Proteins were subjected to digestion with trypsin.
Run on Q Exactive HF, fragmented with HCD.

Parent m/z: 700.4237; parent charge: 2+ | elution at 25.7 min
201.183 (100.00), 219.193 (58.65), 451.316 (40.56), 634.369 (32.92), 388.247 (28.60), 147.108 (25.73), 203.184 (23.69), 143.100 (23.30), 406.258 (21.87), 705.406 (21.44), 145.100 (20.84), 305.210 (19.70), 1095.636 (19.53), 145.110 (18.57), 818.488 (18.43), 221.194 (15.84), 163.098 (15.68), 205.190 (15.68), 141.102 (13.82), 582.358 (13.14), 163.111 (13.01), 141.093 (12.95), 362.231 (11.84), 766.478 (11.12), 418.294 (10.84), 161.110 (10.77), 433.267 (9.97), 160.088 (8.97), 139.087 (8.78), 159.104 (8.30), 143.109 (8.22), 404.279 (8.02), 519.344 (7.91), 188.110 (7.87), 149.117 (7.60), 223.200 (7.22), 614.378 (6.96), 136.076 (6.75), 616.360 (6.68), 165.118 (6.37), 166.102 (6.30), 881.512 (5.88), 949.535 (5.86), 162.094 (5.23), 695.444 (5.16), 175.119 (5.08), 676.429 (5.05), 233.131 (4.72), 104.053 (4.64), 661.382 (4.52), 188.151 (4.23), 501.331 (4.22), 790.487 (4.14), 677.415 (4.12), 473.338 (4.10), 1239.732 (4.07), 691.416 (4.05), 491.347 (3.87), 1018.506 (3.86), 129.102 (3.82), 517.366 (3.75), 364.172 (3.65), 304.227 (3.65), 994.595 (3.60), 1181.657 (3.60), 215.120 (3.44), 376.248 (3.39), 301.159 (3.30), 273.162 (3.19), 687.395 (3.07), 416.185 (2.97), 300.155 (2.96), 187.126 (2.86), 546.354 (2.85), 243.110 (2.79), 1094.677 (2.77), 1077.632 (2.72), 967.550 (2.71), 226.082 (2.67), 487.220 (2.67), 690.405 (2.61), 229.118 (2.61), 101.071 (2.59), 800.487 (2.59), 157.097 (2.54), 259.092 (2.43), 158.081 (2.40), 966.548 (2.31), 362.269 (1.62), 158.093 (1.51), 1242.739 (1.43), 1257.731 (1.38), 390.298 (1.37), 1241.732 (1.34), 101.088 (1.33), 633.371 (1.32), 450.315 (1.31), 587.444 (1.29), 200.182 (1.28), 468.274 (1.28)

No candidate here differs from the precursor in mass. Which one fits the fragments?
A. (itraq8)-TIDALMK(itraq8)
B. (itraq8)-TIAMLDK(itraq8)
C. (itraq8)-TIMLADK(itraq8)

Option: A; peptide: (itraq8)-TIDALMK(itraq8). Count the b and y ions that match: 12 for A, 6 for B and 6 for C.

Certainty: 99%
Assigned peaks: 451.316 = y1, 634.369 = b3, 406.258 = b1, 705.406 = b4, 305.210 = tag ion, 818.488 = b5, 582.358 = y2, 766.478 = y4, 519.344 = b2, 616.360 = b3-H2O, 881.512 = y5, 949.535 = b6, 695.444 = y3, 104.053 = imm. M, 501.331 = b2-H2O, 677.415 = a4, 691.416 = prec-H2O^2, 491.347 = a2, 994.595 = y6, 687.395 = b4-H2O, 300.155 = internal-IDA, 800.487 = b5-H2O